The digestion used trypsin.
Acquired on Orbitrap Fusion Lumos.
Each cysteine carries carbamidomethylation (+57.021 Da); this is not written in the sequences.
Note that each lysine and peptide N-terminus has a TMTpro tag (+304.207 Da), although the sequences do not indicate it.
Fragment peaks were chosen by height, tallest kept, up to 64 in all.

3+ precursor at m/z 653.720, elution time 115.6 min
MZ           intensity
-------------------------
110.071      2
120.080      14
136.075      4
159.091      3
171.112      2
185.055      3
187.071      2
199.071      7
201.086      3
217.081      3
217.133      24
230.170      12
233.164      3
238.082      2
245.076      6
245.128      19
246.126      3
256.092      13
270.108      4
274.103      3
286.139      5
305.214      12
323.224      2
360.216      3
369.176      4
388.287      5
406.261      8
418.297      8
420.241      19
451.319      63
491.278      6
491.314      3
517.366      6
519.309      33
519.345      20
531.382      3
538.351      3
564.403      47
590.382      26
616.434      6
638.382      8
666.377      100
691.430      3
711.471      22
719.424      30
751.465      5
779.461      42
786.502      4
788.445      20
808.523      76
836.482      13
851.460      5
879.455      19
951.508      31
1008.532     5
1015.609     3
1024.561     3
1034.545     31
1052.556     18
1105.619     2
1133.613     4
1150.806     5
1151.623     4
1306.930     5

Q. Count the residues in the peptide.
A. Number of residues: 12.

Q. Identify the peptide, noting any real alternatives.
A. DVFLGDTVPFIK (confidence 99%)

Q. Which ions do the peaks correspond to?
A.
m/z 120.080: imm F
m/z 171.112: internal LG
m/z 199.071: internal DT-H2O
m/z 217.081: internal DT
m/z 217.133: internal PF-CO
m/z 245.128: internal PF
m/z 256.092: internal GDT-H2O
m/z 274.103: internal GDT
m/z 286.139: internal LGD
m/z 305.214: intact tag
m/z 420.241: b1
m/z 451.319: y1
m/z 491.314: a2
m/z 519.309: b2
m/z 564.403: y2
m/z 638.382: a3
m/z 666.377: b3
m/z 711.471: y3
m/z 751.465: a4
m/z 779.461: b4
m/z 808.523: y4
m/z 836.482: b5
m/z 951.508: b6
m/z 1024.561: a7
m/z 1034.545: b7-H2O
m/z 1052.556: b7
m/z 1133.613: b8-H2O
m/z 1151.623: b8

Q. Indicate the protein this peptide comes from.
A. PDZ domain-containing protein 8 (Pdzd8, B9EJ80), residues 146 to 157.

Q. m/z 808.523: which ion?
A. That's y4 at m/z 808.523, in other words the last 4 residues (PFIK), charge 1+.